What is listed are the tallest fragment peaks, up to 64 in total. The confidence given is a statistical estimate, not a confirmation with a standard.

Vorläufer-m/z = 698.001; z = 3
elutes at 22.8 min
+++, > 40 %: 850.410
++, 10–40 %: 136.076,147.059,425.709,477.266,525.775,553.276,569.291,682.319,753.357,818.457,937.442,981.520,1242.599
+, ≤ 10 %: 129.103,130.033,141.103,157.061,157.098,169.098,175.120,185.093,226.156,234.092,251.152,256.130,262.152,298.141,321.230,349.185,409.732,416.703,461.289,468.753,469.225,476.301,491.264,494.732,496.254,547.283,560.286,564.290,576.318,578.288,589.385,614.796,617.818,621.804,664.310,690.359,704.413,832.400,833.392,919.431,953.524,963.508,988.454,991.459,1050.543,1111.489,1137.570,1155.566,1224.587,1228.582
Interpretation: KPLHLDGGYC(+71.04)SPAEGFSSR
ID confidence: probable
PTMs: propionamide on C10
Calculated monoisotopic mass: 2090.9844 Da
Share of listed intensity explained: 81%
Bonds covered: 15 of 18
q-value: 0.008
Source protein: Histone-lysine N-methyltransferase SETD5 (SETD5, Q9C0A6)
Position in protein: 1010-1028
Protein's organism: Homo sapiens
Neutral mass: 2090.981 Da
Order not shown by the fragments: K1-P2, L3-H4
Fragment ions: 136.076 (immonium Y), 141.103 (int PA-CO), 157.098 (int SP-CO), 169.098 (int PA), 175.120 (y1), 185.093 (int SP), 226.156 (b2), 251.152 (int LH), 256.130 (int SPA), 262.152 (y2), 298.141 (int PAE), 321.230 (b3-H2O), 349.185 (y3), 409.732 (b8 2+), 416.703 (y8-H2O 2+), 425.709 (y8 2+), 461.289 (int PLHL), 469.225 (y9 2+), 476.301 (b4), 491.264 (b9 2+), 496.254 (y4), 553.276 (y5), 576.318 (int PLHLD), 578.288 (b10 2+), 589.385 (b5), 621.804 (b11 2+), 664.310 (y6-H2O), 682.319 (y6), 704.413 (b6), 753.357 (y7), 818.457 (b8), 832.400 (y8-H2O), 850.410 (y8), 919.431 (y9-H2O), 937.442 (y9), 953.524 (a9), 963.508 (b9-H2O), 981.520 (b9), 1111.489 (y10), 1155.566 (b10), 1224.587 (b11-H2O), 1242.599 (b11)

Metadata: The sample under study is from Homo sapiens. Conditions of this sample: strain: HEK293T; material: cells, anti-FLAG immunoprecipitate (SETD5 gel band); genotype: Flag-SETD5 and OGT overexpression; treatment: Thiamet-G (OGA inhibitor); extract: anti-FLAG immunoprecipitation, in-gel tryptic digest. The protease here was trypsin. Instrument = Orbitrap Fusion Lumos; fragmentation = HCD.